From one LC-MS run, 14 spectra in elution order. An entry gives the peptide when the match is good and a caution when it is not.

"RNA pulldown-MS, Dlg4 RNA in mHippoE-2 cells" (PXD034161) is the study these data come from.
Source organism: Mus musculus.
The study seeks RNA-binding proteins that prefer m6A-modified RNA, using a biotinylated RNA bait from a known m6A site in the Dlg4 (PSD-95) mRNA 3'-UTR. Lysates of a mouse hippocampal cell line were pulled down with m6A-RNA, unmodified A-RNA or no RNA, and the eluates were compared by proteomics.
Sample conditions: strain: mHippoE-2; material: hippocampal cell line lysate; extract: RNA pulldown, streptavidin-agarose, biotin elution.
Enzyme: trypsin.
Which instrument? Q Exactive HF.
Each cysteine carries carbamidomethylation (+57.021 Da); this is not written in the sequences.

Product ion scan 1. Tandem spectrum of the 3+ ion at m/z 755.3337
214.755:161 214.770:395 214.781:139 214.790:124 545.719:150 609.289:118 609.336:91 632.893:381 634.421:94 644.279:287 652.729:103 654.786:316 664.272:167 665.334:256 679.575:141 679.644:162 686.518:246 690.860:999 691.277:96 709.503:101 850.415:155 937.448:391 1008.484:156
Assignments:
- y5+, 665.334
- y7+, 850.415
- y8+, 937.448
- y9+, 1008.484
- b11++, 664.272
Candidate: RKEYM(ox)DACGEASGQSFQQR [60%]; alternatively none of these [40%]
Precursor neutral mass: 2262.979 Da

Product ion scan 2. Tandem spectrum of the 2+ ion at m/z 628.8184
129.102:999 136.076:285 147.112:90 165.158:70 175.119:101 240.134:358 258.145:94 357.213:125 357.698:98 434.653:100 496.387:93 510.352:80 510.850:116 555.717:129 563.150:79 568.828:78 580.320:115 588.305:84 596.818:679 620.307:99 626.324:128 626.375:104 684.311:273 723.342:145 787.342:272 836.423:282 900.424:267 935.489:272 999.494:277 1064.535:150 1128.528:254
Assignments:
- y1+, 175.119
- y6+, 787.342
- y7+, 900.424
- y8+, 999.494
- y9+, 1128.528
- b2+, 258.145
- b3+, 357.213
- y6-CH4SO+, 723.342
- y7-CH4SO+, 836.423
- y8-CH4SO+, 935.489
- y9-CH4SO+, 1064.535
- b2-H2O+, 240.134
- p-CH4SO++, 596.818
- p-NH3++, 620.307
- imm. Y, 136.076
Candidate: KEVLTNM(ox)YSR [90%]
Chemical formula: C53H89N15O18S
Precursor neutral mass: 1255.622 Da

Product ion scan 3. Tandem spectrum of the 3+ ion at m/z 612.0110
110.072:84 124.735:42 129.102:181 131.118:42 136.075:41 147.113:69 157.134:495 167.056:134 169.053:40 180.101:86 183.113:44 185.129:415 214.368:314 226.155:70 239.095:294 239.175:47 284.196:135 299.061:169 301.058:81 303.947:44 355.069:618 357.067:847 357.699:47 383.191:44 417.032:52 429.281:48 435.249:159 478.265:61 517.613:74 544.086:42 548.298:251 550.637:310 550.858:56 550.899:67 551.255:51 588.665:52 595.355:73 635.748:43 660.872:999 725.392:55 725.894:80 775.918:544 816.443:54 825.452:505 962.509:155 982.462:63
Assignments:
- y7++, 435.249
- y9++, 548.298
- y11++, 660.872
- y12++, 725.392
- y13++, 775.918
- y13+++, 517.613
- y14++, 825.452
- y14+++, 550.637
- b2+, 185.129
- b3+, 284.196
- y14-H2O++, 816.443
- a2+, 157.134
- internal PK, 226.155
- y12++ 13C, 725.894
Candidate: AIVTEPKPEKPERPSR [90%]
Chemical formula: C80H136N24O25
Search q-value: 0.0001
Source protein: Kinesin-like protein KIF23 (Kif23, E9Q5G3)
Residues: 657-672
Precursor neutral mass: 1833.011 Da

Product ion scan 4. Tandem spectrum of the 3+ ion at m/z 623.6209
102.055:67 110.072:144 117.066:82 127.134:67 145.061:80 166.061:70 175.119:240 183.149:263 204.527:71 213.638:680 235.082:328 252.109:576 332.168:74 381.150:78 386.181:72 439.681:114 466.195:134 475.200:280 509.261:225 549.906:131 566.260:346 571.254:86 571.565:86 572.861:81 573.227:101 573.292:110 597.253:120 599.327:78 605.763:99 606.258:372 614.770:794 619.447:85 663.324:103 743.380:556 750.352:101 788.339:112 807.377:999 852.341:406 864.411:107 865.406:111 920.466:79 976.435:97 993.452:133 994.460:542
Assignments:
- y1+, 175.119
- y6+, 663.324
- y6++, 332.168
- y7+, 750.352
- y8+, 807.377
- y9+, 920.466
- y10++, 509.261
- b2+, 145.061
- b8+, 852.341
- b9++, 475.200
- y6-CH4SO+, 599.327
- y8-CH4SO+, 743.380
- b8-CH4SO+, 788.339
- b9-H2O++, 466.195
- a2+, 117.066
- imm. E, 102.055
Candidate: SGSSM(ox)KEEPLGSGM(ox)NAVR [90%]
Chemical formula: C73H125N23O30S2
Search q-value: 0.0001
Source protein: Transcription factor COE1 (Ebf1, Q07802)
Residues: 11-28
Precursor neutral mass: 1867.841 Da

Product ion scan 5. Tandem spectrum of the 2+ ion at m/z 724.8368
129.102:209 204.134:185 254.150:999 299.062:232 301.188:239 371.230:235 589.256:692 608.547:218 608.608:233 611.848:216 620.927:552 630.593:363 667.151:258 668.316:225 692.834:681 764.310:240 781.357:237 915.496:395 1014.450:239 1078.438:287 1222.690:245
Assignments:
- y2+, 204.134
- y3+, 301.188
- y7+, 781.357
- y9+, 1078.438
- y10++, 589.256
- b4+, 371.230
- b6+, 668.316
- y1-H2O+, 129.102
- y9-CH4SO+, 1014.450
- b3-H2O+, 254.150
- p-CH4SO++, 692.834
Candidate: ASLVCHFM(ox)EGPGK [90%]
Chemical formula: C62H97N17O19S2
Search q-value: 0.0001
Source protein: tRNA (uracil-5-)-methyltransferase homolog A (Trmt2a, Q8BNV1)
Residues: 337-349
Precursor neutral mass: 1447.659 Da

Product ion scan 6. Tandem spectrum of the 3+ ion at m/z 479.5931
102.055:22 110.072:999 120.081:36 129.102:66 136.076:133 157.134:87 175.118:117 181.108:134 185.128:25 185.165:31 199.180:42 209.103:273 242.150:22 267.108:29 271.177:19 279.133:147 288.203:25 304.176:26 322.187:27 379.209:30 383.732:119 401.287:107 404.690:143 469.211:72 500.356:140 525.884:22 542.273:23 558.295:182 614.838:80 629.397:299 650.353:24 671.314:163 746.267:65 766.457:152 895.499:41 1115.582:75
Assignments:
- y1+, 175.118
- y2+, 288.203
- y3+, 401.287
- y4+, 500.356
- y5+, 629.397
- y6+, 766.457
- y6++, 383.732
- y7+, 895.499
- y9+, 1115.582
- y9++, 558.295
- y10++, 614.838
- y11++, 650.353
- b2+, 209.103
- b3+, 322.187
- b4+, 379.209
- b5+, 542.273
- b6+, 671.314
- b7++, 404.690
- b8++, 469.211
- y2-NH3+, 271.177
- b3-H2O+, 304.176
- a2+, 181.108
- internal AI-CO, 157.134
- internal AI, 185.128
- internal AIG, 242.150
- internal EH, 267.108
- imm. E, 102.055
- imm. H, 110.072
- imm. Y, 136.076
Candidate: HAIGYEHEVLLR [99%]
Chemical formula: C65H101N19O18
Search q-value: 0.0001
Source protein: CDAN1-interacting nuclease 1 (Cdin1, Q3U4G0)
Residues: 159-170
Precursor neutral mass: 1435.757 Da

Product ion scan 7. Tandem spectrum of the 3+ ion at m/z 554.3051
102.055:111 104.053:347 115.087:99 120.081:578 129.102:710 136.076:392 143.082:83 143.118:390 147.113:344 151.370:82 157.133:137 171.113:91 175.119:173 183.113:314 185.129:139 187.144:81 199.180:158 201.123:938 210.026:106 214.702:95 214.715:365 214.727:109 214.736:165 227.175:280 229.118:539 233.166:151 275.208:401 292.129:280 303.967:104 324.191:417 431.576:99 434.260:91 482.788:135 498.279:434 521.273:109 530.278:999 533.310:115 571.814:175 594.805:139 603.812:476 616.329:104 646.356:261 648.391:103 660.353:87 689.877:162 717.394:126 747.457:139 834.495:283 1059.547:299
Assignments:
- y1+, 147.113
- y2+, 275.208
- y5+, 616.329
- y9+, 1059.547
- y9++, 530.278
- y10++, 603.812
- y11++, 660.353
- b2+, 229.118
- b10++, 571.814
- y1-H2O+, 129.102
- y9-CH4SO++, 498.279
- y9-H2O++, 521.273
- y10-H2O++, 594.805
- b3-H2O+, 324.191
- a1+, 102.055
- a2+, 201.123
- internal LL-CO, 199.180
- internal LL, 227.175
- imm. M, 104.053
- imm. F, 120.081
Candidate: EVLLFPAM(ox)KPEDKK [99%]
Chemical formula: C76H125N17O22S
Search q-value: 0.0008
Source protein: Lysine--tRNA ligase (Kars1, Q99MN1)
Residues: 564-577
Precursor neutral mass: 1659.893 Da

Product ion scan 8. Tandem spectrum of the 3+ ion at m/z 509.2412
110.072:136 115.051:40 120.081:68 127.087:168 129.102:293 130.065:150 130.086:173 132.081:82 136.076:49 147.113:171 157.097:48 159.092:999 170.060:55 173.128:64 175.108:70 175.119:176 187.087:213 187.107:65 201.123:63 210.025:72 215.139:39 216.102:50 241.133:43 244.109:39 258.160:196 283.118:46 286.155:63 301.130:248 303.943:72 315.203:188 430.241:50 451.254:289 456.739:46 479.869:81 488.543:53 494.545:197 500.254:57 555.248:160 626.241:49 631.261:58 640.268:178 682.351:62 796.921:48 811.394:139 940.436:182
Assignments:
- y1+, 147.113
- y3+, 315.203
- y6+, 682.351
- y7+, 811.394
- y8+, 940.436
- b2+, 115.051
- b3+, 301.130
- y1-H2O+, 129.102
- y1-NH3+, 130.086
- y2-NH3+, 201.123
- y9-NH3++, 555.248
- b3-H2O+, 283.118
- internal GW, 244.109
- internal WV-CO, 258.160
- internal WV, 286.155
- imm. H, 110.072
- imm. W, 159.092
Candidate: GGWVWEETEHPAK [99%]
Chemical formula: C70H96N18O21
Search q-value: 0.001
Source protein: Pseudouridylate synthase 1 homolog (Pus1, Q9WU56)
Residues: 51-63
Precursor neutral mass: 1524.702 Da

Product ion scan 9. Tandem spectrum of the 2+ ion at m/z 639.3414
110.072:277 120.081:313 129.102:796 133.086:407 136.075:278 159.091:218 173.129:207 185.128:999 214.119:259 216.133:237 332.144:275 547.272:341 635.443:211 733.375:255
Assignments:
- y3+, 332.144
- y5+, 547.272
- y7+, 733.375
- b2+, 185.128
- internal VN, 214.119
- internal SK, 216.133
- imm. F, 120.081
Candidate: LAVNFSVSKPSE [90%]
Chemical formula: C57H92N14O19
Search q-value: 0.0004
Source protein: 5'-3' exoribonuclease 1 (Xrn1, P97789)
Residues: 1708-1719
Precursor neutral mass: 1276.668 Da

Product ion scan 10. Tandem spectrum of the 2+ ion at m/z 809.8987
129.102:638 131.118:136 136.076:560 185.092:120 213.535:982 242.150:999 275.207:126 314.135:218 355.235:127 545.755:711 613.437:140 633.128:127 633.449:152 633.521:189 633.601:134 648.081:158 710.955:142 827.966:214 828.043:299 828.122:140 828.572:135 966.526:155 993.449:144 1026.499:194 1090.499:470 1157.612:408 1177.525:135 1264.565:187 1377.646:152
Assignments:
- y8+, 993.449
- y9+, 1090.499
- y9++, 545.755
- y10+, 1177.525
- y11+, 1264.565
- y12+, 1377.646
- b2+, 242.150
- b3+, 355.235
- y9-CH4SO+, 1026.499
Candidate: LQISSPPFDQPM(ox)SR [90%]
Chemical formula: C70H111N19O23S
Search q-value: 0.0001
Source protein: Cyclin-dependent kinase 17 (Cdk17, Q8K0D0)
Residues: 161-174
Precursor neutral mass: 1617.783 Da

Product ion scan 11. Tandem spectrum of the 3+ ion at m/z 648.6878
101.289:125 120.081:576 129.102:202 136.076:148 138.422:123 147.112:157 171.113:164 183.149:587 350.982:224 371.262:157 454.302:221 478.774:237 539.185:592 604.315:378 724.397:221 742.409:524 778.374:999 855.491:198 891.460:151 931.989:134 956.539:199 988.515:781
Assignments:
- y1+, 147.112
- y5+, 604.315
- y7+, 778.374
- y8+, 891.460
- y9+, 988.515
- b8+, 742.409
- b9+, 855.491
- b10+, 956.539
- b10++, 478.774
- y1-H2O+, 129.102
- b8-H2O+, 724.397
- internal GL, 171.113
Candidate: KGLASPTSITPISSPLCSK [90%]
Chemical formula: C84H146N22O28S
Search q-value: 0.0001
Source protein: Supervillin (Svil, Q8K4L3)
Residues: 1177-1195
Precursor neutral mass: 1943.042 Da

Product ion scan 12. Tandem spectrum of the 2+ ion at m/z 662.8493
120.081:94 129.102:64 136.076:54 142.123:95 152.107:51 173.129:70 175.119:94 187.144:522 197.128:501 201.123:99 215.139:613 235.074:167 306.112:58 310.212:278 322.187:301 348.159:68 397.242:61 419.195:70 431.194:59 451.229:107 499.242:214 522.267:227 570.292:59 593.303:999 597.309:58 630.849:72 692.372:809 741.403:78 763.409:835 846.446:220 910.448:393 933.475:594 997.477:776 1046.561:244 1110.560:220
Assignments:
- y1+, 175.119
- y2+, 322.187
- y3+, 451.229
- y4+, 522.267
- y5+, 593.303
- y6+, 692.372
- y7+, 763.409
- y8+, 910.448
- y9+, 997.477
- y9++, 499.242
- y10+, 1110.560
- b2+, 215.139
- y8-CH4SO+, 846.446
- y9-CH4SO+, 933.475
- y10-CH4SO+, 1046.561
- b2-H2O+, 197.128
- b3-H2O+, 310.212
- b4-H2O+, 397.242
- a2+, 187.144
- p-CH4SO++, 630.849
- internal LS-CO, 173.129
- internal LS, 201.123
- internal SM(ox), 235.074
- internal SM(ox)A, 306.112
- internal LSM(ox), 348.159
- internal LSM(ox)A, 419.195
- imm. F, 120.081
Candidate: LTLSM(ox)AVAAEFR [99%]
Chemical formula: C58H97N15O18S
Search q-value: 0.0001
Source protein: Transcriptional regulator protein Pur-beta (Purb, O35295)
Residues: 85-96
Precursor neutral mass: 1323.684 Da

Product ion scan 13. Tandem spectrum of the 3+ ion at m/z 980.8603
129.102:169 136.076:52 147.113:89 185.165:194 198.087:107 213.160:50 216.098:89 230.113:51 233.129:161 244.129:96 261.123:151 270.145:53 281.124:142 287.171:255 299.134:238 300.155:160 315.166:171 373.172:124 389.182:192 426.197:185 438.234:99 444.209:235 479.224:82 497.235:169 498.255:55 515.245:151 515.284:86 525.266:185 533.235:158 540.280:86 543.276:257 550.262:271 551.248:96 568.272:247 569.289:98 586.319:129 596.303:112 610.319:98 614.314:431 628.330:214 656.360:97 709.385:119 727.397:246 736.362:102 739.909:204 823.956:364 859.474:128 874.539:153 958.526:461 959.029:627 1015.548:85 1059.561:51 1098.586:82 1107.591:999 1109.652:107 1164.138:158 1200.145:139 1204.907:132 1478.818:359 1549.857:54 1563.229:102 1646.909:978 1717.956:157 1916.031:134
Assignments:
- y1+, 147.113
- y8+, 874.539
- y13+, 1478.818
- y13++, 739.909
- y14+, 1549.857
- y15+, 1646.909
- y15++, 823.956
- y16+, 1717.956
- y16++, 859.474
- y18+, 1916.031
- y18++, 958.526
- y19++, 1015.548
- y21++, 1107.591
- y22++, 1164.138
- b3+, 216.098
- b4+, 315.166
- b5+, 444.209
- b6+, 543.276
- b7+, 614.314
- b8+, 727.397
- y1-H2O+, 129.102
- y21-H2O++, 1098.586
- b3-H2O+, 198.087
- b5-H2O+, 426.197
- b6-H2O+, 525.266
- b7-H2O+, 596.303
- b8-H2O+, 709.385
- a4+, 287.171
- a6+, 515.284
- a7+, 586.319
- internal SGV, 244.129
- internal PTA, 270.145
- internal PSN-H2O, 281.124
- internal PSN, 299.134
- internal EVA, 300.155
- internal SGVE, 373.172
- internal PTAPA, 438.234
- internal PSNPT, 497.235
- internal PSNPTA, 568.272
- y18++ 13C, 959.029
Candidate: ASGVEVALPSNPTAPAPLCPHGPTLLFVK [99%]
Chemical formula: C134H214N34O38S
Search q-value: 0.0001
Source protein: rRNA N(6)-adenosine-methyltransferase ZCCHC4 (Zcchc4, Q8BKW4)
Residues: 21-49
Precursor neutral mass: 2939.559 Da

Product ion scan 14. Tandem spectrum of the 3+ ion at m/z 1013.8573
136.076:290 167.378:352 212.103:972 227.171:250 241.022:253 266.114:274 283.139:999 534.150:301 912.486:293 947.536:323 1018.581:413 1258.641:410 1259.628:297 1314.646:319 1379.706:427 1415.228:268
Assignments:
- y9+, 947.536
- y10+, 1018.581
- y23++, 1258.641
- b2+, 212.103
- b3+, 283.139
- b3-NH3+, 266.114
Candidate: NPALQEEEALNNKDNLDLAGLTSLLSEK [60%]; alternatively none of these [40%]
Precursor neutral mass: 3038.550 Da